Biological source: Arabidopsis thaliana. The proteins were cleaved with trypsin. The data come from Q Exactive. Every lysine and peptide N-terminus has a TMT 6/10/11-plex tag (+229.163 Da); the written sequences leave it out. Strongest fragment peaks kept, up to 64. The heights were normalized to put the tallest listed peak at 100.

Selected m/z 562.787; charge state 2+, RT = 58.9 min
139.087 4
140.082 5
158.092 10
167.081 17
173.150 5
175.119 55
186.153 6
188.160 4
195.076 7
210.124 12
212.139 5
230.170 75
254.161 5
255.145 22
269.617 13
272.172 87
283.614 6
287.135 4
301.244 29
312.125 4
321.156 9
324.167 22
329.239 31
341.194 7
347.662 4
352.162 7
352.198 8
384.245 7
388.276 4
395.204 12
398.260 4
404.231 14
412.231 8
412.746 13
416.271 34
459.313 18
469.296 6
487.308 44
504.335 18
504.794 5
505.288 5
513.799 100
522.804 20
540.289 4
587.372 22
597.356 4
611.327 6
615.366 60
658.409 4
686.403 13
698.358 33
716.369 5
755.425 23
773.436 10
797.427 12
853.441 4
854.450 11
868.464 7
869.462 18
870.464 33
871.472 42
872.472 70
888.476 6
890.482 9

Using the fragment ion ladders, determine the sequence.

The uncharged mass of the precursor at m/z 562.787 (2+) is 1123.559 Da.

b ladder as read from the N-terminus, with a proton (1.007) as the base:
b1 329.239: +328.232 = V with the terminal +229.16
b2 416.271: +87.032 = S
b3 487.308: +71.037 = A
b4 615.366: +128.058 = Q
b5 686.403: +71.037 = A
Between the last b ion and the whole peptide (MH+ - H2O): 420.15 = a stretch that the mass alone does not identify

Partial sequence: VSAQA<gap 420.15>.

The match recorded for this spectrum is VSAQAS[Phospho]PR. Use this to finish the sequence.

420.15: S[Phospho]PR, 420.152 by calculation
The whole peptide comes to 1123.559 Da, against 1123.559 measured.

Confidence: confident
Fragment annotation:
mz,ion
158.092,y1-NH3
175.119,y1
230.170,cleaved tag
254.161,y2-H2O
255.145,y2-NH3
272.172,y2
287.135,internal-SAQ
301.244,a1
329.239,b1
341.194,y3-H3PO4
388.276,a2
398.260,b2-H2O
412.231,y4-H3PO4
416.271,b2
459.313,a3
469.296,b3-H2O
487.308,b3
513.799,precursor-H3PO4^2
540.289,y5-H3PO4
587.372,a4
597.356,b4-H2O
611.327,y6-H3PO4
615.366,b4
658.409,a5
686.403,b5
698.358,y7-H3PO4
755.425,b6-H3PO4